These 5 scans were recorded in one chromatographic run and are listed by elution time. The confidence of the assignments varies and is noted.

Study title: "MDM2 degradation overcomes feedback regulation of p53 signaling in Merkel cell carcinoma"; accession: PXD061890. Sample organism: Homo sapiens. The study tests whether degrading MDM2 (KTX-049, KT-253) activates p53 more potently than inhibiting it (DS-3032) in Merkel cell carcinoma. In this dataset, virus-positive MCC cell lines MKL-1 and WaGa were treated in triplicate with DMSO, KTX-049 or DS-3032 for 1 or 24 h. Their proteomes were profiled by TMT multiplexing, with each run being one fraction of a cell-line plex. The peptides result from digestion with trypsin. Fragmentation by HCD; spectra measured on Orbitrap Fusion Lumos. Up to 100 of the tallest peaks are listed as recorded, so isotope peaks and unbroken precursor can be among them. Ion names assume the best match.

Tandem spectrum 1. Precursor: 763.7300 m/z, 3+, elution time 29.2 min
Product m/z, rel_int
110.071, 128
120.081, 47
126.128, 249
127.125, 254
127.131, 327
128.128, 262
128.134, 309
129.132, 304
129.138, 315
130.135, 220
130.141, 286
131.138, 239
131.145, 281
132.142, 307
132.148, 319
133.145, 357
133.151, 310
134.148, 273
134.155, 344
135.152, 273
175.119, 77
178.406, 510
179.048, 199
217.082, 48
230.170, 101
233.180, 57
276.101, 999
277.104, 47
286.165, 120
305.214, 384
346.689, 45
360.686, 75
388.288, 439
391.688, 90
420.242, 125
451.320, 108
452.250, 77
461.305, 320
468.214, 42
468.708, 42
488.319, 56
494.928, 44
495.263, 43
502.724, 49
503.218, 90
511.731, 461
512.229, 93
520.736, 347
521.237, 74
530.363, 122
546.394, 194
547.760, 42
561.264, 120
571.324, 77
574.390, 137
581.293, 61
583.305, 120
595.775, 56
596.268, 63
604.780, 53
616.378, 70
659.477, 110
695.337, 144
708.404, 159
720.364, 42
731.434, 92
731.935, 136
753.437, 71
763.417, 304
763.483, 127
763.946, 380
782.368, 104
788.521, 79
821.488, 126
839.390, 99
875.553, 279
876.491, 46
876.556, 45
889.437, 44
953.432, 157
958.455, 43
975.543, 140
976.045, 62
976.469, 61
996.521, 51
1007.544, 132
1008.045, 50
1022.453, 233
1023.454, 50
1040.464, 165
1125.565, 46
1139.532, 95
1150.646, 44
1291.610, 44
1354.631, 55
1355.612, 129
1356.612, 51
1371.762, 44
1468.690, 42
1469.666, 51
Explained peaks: 179.048 is y1, 276.101 is y2, 708.404 is y3, 821.488 is y4, 1150.646 is y7, 452.250 is b1, 581.293 is b2, 695.337 is b3, 782.368 is b4, 839.390 is b5, 953.432 is b6, 1040.464 is b7, 1139.532 is b8, 1355.612 is b10, 1468.690 is b11, 1007.544 is b13(2+), 889.437 is b6-CH4SO, 976.469 is b7-CH4SO, 1022.453 is b7-H2O, 1291.610 is b10-CH4SO, 659.477 is int IIK[+304.2071], 788.521 is int EIIK[+304.2071], 305.214 is whole tag, 126.128 is tag reporter, 127.125 is tag reporter, 127.131 is tag reporter, 128.128 is tag reporter, 128.134 is tag reporter, 129.132 is tag reporter, 129.138 is tag reporter, 130.135 is tag reporter, 130.141 is tag reporter, 131.138 is tag reporter, 131.145 is tag reporter, 132.142 is tag reporter, 132.148 is tag reporter, 133.145 is tag reporter, 133.151 is tag reporter, 134.148 is tag reporter, 134.155 is tag reporter, 135.152 is tag reporter, 277.104 is y2 13C, 1008.045 is b13(2+) 13C, 1023.454 is b7-H2O 13C, 1356.612 is b10 13C
ID: [+304.2071]-M[+15.9949]ENSGNSVSEIIK[+304.2071]PC[+57.0215] 0.99
Error: +1.9 ppm
Explained intensity: 58%
Neutral mass: 2288.168 Da
Specificity: one end was not made by the enzyme

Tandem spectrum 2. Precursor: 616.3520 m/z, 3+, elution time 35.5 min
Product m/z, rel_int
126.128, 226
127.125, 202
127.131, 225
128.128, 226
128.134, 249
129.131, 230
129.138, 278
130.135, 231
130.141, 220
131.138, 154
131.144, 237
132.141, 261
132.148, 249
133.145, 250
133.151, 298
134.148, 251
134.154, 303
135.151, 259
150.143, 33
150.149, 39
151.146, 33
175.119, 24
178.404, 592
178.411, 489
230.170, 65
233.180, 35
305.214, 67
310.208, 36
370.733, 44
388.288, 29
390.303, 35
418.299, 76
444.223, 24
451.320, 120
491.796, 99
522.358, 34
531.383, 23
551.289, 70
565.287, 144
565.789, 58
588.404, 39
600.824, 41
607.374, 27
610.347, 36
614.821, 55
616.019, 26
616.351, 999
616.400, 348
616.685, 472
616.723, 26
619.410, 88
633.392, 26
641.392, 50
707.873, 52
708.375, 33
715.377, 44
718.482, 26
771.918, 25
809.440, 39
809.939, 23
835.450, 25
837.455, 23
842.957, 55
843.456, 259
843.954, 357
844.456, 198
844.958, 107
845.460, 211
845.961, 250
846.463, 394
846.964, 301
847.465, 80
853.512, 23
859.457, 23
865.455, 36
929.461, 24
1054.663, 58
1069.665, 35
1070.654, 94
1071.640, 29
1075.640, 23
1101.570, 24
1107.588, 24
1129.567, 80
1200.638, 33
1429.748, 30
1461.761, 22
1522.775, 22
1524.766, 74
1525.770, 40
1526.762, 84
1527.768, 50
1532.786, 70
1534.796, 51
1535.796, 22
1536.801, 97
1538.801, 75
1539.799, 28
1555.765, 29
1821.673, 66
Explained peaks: 451.320 is y1, 522.358 is y2, 619.410 is y3, 310.208 is y3(2+), 718.482 is y4, 491.796 is y6(2+), 1429.748 is y11, 715.377 is y11(2+), 418.299 is b1, 865.455 is b6, 1129.567 is b8, 390.303 is a1, 1101.570 is a8, 610.347 is precursor-H2O(3+), 616.351 is precursor(3+), 305.214 is whole tag, 126.128 is tag reporter, 127.125 is tag reporter, 127.131 is tag reporter, 128.128 is tag reporter, 128.134 is tag reporter, 129.131 is tag reporter, 129.138 is tag reporter, 130.135 is tag reporter, 130.141 is tag reporter, 131.138 is tag reporter, 131.144 is tag reporter, 132.141 is tag reporter, 132.148 is tag reporter, 133.145 is tag reporter, 133.151 is tag reporter, 134.148 is tag reporter, 134.154 is tag reporter, 135.151 is tag reporter, 616.685 is precursor(3+) 13C
ID: [+304.2071]-LGSSSEIEVPAK[+304.2071] + a sodium ion in place of a proton (+21.982 Da) (site open) 0.40
Neutral mass: 1846.034 Da

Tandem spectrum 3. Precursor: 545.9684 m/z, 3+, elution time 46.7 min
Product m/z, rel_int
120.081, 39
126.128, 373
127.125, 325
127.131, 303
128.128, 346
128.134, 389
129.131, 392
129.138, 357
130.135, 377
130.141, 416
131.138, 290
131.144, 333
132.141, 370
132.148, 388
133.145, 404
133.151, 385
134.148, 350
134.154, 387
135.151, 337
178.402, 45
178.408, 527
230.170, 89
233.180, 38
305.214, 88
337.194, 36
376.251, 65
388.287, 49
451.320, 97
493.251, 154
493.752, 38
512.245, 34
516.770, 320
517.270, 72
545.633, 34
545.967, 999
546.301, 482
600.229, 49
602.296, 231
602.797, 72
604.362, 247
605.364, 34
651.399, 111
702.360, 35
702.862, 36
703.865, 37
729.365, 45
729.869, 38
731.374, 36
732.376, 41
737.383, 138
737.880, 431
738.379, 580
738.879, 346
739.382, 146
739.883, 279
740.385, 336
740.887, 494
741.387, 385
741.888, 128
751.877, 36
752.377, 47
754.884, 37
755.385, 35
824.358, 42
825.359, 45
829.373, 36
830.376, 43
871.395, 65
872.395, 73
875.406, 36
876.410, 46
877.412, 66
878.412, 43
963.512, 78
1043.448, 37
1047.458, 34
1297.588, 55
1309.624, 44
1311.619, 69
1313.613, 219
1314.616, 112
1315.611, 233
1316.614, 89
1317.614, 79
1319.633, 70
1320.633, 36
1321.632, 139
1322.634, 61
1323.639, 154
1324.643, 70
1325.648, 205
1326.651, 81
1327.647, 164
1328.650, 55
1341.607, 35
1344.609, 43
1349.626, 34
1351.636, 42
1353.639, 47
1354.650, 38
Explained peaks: 451.320 is y1, 651.399 is y3, 516.770 is y6(2+), 376.251 is b1, 604.362 is b3, 545.967 is precursor(3+), 305.214 is whole tag, 126.128 is tag reporter, 127.125 is tag reporter, 127.131 is tag reporter, 128.128 is tag reporter, 128.134 is tag reporter, 129.131 is tag reporter, 129.138 is tag reporter, 130.135 is tag reporter, 130.141 is tag reporter, 131.138 is tag reporter, 131.144 is tag reporter, 132.141 is tag reporter, 132.148 is tag reporter, 133.145 is tag reporter, 133.151 is tag reporter, 134.148 is tag reporter, 134.154 is tag reporter, 135.151 is tag reporter, 517.270 is y6(2+) 13C, 546.301 is precursor(3+) 13C, 605.364 is b3 13C
ID: [+304.2071]-ALDMLDAEK[+304.2071] plus a sodium ion in place of a proton (+21.982 Da), site not determined 0.40
Neutral mass: 1634.883 Da

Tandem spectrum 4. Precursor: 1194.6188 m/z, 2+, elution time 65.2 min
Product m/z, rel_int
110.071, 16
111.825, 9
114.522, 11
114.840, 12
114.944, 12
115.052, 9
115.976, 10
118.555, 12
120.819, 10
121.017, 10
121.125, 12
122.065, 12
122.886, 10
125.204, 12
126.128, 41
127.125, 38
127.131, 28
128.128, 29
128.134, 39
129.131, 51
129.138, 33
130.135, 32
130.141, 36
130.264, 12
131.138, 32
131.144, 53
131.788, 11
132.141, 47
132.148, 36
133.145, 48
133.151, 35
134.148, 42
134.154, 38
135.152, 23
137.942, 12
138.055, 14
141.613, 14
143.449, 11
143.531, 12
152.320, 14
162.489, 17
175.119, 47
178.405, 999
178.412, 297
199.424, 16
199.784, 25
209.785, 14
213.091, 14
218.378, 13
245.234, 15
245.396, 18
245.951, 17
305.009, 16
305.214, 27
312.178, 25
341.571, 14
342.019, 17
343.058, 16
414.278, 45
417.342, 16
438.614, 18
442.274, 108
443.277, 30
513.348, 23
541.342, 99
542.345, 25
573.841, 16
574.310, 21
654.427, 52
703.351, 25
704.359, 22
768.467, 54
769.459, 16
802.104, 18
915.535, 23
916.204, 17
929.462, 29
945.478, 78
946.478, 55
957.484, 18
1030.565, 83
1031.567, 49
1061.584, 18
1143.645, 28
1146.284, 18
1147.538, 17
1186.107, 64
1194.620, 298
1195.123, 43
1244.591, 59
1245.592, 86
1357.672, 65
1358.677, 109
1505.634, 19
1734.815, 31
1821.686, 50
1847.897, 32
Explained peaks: 175.119 is y1, 312.178 is y2, 574.310 is y4, 703.351 is y5, 945.478 is y7, 1147.538 is y9, 1244.591 is y10, 1357.672 is y11, 442.274 is b1, 541.342 is b2, 654.427 is b3, 768.467 is b4, 915.535 is b5, 1030.565 is b6, 1143.645 is b7, 414.278 is a1, 513.348 is a2, 110.071 is imm H, 305.214 is whole tag, 126.128 is tag reporter, 127.125 is tag reporter, 127.131 is tag reporter, 128.128 is tag reporter, 128.134 is tag reporter, 129.131 is tag reporter, 129.138 is tag reporter, 130.135 is tag reporter, 130.141 is tag reporter, 131.138 is tag reporter, 131.144 is tag reporter, 132.141 is tag reporter, 132.148 is tag reporter, 133.145 is tag reporter, 133.151 is tag reporter, 134.148 is tag reporter, 134.154 is tag reporter, 135.152 is tag reporter, 443.277 is b1 13C, 542.345 is b2 13C, 704.359 is y5 13C, 946.478 is y7 13C, 1031.567 is b6 13C, 1245.592 is y10 13C, 1358.677 is y11 13C
ID: [+304.2071]-HVINFDLPSDIEEYVHR via the M+1 peak 0.99
Explained intensity: 44%
Neutral mass: 2387.223 Da (M+1 peak)

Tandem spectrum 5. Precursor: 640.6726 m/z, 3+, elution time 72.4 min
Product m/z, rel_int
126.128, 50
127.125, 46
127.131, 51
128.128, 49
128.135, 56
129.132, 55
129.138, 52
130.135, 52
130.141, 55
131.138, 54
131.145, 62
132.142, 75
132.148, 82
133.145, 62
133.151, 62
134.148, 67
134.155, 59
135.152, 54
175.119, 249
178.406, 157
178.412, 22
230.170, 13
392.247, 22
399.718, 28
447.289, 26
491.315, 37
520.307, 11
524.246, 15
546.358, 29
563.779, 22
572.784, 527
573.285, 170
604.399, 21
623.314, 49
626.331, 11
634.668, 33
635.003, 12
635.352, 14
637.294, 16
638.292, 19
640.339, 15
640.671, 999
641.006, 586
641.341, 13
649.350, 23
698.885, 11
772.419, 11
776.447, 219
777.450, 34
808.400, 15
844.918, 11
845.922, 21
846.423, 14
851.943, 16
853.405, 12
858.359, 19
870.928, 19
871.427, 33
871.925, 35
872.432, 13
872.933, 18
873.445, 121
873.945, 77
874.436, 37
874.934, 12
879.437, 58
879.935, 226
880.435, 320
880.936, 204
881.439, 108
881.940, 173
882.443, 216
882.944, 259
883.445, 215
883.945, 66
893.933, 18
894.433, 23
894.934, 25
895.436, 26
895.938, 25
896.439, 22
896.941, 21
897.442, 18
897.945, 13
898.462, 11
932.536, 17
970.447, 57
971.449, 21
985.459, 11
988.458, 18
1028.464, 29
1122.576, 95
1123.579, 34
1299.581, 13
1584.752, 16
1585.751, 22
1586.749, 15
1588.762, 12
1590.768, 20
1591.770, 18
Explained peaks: none made
ID: no peptide assigned
Neutral mass: 1918.996 Da